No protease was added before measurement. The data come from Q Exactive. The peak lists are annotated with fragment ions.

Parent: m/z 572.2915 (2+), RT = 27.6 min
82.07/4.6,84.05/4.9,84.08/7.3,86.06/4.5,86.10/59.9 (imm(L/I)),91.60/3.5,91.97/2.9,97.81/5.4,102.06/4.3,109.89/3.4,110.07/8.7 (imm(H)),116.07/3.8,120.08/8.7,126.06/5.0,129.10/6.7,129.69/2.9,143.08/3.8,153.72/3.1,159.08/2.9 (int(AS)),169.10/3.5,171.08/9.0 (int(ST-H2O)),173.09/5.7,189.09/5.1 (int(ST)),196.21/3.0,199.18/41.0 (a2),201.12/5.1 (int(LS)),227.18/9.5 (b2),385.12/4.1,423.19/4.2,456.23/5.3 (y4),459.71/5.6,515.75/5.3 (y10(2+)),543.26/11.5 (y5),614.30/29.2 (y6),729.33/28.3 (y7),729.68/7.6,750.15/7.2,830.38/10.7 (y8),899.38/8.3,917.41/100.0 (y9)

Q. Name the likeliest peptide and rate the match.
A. LLSTDASHSRG (near certain, 99%)

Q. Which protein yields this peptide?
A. Collagen alpha-1(XVII) chain (COL17A1, Q9UMD9), residues 1281 to 1291.

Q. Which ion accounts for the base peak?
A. The peak at m/z 917.41 is assigned to y9, which represents the last 9 residues (STDASHSRG), charge 1+.

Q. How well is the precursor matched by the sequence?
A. The theoretical value, m/z 572.2913, yields a relative error of +0.4 ppm.